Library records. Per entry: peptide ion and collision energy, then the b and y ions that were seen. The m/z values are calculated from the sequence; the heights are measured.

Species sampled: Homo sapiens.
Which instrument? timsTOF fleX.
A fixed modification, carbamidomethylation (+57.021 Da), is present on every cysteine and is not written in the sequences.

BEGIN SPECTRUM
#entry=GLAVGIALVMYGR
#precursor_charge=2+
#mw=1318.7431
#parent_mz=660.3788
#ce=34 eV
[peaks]
mz[979.539]=100 y9
mz[738.397]=43 y6
mz[398.240]=41 b5
mz[625.313]=38 y5
mz[809.434]=36 y7
mz[582.361]=33 b7
mz[526.244]=25 y4
mz[232.140]=24 y2
mz[922.518]=24 y8
mz[511.324]=21 b6
mz[1078.608]=21 y10
mz[341.218]=16 b4
mz[695.445]=12 b8
mz[242.150]=12 b3
mz[1149.645]=8 y11
mz[925.554]=5 b10
END SPECTRUM

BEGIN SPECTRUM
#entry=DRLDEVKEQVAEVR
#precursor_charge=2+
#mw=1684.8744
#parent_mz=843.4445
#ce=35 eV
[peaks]
mz[274.187]=100 y2
mz[629.289]=96 b5
mz[500.246]=89 b4
mz[830.437]=80 y7
mz[701.394]=59 y6
mz[958.532]=36 y8
mz[1186.643]=11 y10
mz[1212.622]=11 b10
END SPECTRUM

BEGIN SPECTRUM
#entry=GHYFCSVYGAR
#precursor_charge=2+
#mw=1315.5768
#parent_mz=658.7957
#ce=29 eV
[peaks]
mz[812.372]=100 y7
mz[665.250]=83 b5
mz[959.440]=72 y8
mz[652.341]=70 y6
mz[505.219]=69 b4
mz[1122.504]=59 y9
mz[358.151]=56 b3
END SPECTRUM

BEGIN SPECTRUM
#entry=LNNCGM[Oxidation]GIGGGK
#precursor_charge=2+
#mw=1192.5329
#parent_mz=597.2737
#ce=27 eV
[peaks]
mz[488.283]=100 y6
mz[692.340]=100 y8
mz[876.370]=98 b8
mz[635.318]=94 y7
mz[502.208]=70 b4
mz[966.413]=54 y10
mz[933.392]=36 b9
END SPECTRUM

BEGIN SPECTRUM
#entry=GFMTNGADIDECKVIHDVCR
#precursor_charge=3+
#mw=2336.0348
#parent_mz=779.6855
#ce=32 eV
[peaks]
mz[893.914]=100 y15++
mz[1066.980]=47 y18++
mz[894.906]=45 b16++
mz[950.936]=44 y16++
mz[799.388]=43 y6
mz[1001.953]=43 b18++
mz[794.314]=42 b8
mz[449.732]=42 y7++
mz[1001.459]=41 y17++
mz[865.403]=39 y14++
mz[1022.425]=38 b10
mz[434.218]=37 y3
mz[549.245]=37 y4
mz[826.376]=37 b15++
mz[551.228]=33 b5
mz[437.185]=33 b4
mz[336.138]=32 b3
mz[829.885]=32 y13++
mz[715.829]=31 y11++
mz[952.419]=31 b17++
mz[679.287]=29 b7
mz[658.316]=19 y10++
mz[772.371]=17 y12++
mz[1543.736]=16 y12
mz[686.304]=8 y5
mz[898.456]=7 y7
END SPECTRUM

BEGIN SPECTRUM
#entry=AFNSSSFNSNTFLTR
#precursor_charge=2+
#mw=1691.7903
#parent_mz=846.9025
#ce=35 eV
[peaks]
mz[420.188]=100 b4
mz[536.319]=96 y4
mz[1360.649]=63 y12
mz[637.367]=58 y5
mz[1304.554]=57 b12
mz[594.252]=54 b6
mz[751.410]=46 y6
mz[1099.553]=46 y9
mz[1273.617]=46 y11
mz[838.442]=43 y7
mz[855.363]=39 b8
mz[1186.585]=32 y10
mz[389.251]=31 y3
mz[1157.486]=19 b11
mz[952.485]=13 y8
mz[741.320]=10 b7
mz[1417.638]=10 b13
mz[1056.438]=9 b10
END SPECTRUM